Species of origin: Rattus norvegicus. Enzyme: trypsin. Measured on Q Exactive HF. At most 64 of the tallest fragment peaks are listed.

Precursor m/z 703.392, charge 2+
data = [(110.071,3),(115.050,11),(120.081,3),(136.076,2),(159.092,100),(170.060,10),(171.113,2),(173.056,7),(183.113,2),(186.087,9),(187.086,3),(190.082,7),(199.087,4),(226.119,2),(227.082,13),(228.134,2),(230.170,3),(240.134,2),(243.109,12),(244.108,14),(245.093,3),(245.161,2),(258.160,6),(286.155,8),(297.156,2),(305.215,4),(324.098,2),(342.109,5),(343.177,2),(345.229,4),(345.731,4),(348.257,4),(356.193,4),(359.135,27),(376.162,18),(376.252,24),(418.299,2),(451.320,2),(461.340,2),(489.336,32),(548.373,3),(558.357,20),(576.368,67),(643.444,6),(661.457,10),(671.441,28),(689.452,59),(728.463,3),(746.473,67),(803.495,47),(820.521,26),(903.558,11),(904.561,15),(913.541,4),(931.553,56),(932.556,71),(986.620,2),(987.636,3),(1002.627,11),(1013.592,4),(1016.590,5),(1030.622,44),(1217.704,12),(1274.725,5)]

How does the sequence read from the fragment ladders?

The precursor at m/z 703.392, charge 2+, has a neutral mass of 1404.769 Da.

b series, reading in from the N-terminus, initial value a proton (1.007):
b1 376.252: +375.245 = A with the terminal +304.21
b2 489.336: +113.084 = L/I
b3 576.368: +87.032 = S
b4 689.452: +113.084 = L/I
b5 746.473: +57.021 = G
b6 803.495: +57.022 = G
b7 931.553: +128.058 = Q
b8 1030.622: +99.069 = V
Gap between the last b ion and the whole peptide (MH+, less water): 357.14 = a gap (residues unknown)

Sequence with mass gaps: (tmtpro)-ALSLGGQV<gap 357.14>. Read L as L or I.

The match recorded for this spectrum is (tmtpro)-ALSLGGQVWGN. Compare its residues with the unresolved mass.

357.14 Da is WGN, whose residues add up to 357.144.
Total: 1404.769 Da calculated, 1404.769 Da from the precursor.

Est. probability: 0.99
Peak assignments: 190.08 y2 | 376.16 y3 | 376.25 b1 | 489.34 b2 | 576.37 b3 | 689.45 b4 | 746.47 b5 | 803.50 b6 | 931.55 b7 | 1030.62 b8 | 115.05 y1-H2O | 173.06 y2-NH3 | 359.14 y3-NH3 | 558.36 b3-H2O | 671.44 b4-H2O | 728.46 b5-H2O | 913.54 b7-H2O | 1013.59 b8-NH3 | 348.26 a1 | 461.34 a2 | 548.37 a3 | 661.46 a4 | 903.56 a7 | 1002.63 a8 | 171.11 LG internal | 186.09 GQ internal | 228.13 QV internal | 243.11 GGQ internal | 244.11 WG internal | 258.16 VW-CO internal | 286.16 VW internal | 343.18 VWG internal | 356.19 LGGQ internal | 159.09 imm(W) | 305.22 whole tag